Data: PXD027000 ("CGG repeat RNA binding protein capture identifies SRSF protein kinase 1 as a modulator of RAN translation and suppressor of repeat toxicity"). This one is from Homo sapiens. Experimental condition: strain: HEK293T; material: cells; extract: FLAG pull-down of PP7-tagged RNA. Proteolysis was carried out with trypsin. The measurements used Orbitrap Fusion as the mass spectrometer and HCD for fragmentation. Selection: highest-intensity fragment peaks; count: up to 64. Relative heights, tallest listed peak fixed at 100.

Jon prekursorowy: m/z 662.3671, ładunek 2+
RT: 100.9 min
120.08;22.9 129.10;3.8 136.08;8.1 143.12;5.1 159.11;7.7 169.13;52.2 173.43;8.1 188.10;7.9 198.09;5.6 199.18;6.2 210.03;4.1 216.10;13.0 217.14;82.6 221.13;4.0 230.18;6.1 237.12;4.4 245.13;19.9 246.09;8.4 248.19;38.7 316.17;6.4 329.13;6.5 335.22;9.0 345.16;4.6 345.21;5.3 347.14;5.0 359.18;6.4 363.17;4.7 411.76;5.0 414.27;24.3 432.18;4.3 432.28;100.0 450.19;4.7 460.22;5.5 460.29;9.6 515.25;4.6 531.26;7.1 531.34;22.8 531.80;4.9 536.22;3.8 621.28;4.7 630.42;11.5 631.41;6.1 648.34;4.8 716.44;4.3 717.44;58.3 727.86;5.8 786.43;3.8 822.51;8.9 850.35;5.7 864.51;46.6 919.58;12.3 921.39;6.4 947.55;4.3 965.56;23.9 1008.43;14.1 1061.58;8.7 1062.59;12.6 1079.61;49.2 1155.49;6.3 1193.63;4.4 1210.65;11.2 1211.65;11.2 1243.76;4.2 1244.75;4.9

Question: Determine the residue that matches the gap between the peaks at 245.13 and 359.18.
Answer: A residue mass of 114.04, that of asparagine (N), matches the observed gap of 114.05.

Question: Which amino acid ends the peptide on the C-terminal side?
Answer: Lysine (K).

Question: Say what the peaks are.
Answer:
| m/z | ion |
|---|---|
| 432.28 | y4 |
| 217.14 | a2 |
| 717.44 | y7 |
| 1079.61 | y10 |
| 864.51 | y8 |
| 248.19 | y2 |
| 414.27 | y4-H2O |
| 965.56 | y9 |
| 120.08 | imm. F |
| 531.34 | y5 |
| 245.13 | b2 |
| 216.10 | int(NT) |
| 1211.65 | y11 M+1 |
| 1210.65 | y11 |
| 335.22 | y3 |
| 1061.58 | y10-H2O |
| 246.09 | int(MN) |
| 188.10 | int(NT-CO) |
| 329.13 | int(MNT-H2O) |
| 359.18 | b3 |
| 230.18 | y2-H2O |
| 198.09 | int(NT-H2O) |
| 460.22 | b4 |
| 347.14 | int(MNT) |
| 363.17 | int(NTF) |
| 345.16 | int(NTF-H2O) |
| 947.55 | y9-H2O |

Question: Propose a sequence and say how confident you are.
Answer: IMNTFSVVPSPK(+4)
Estimated probability: 0.99

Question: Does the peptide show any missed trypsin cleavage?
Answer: No, none.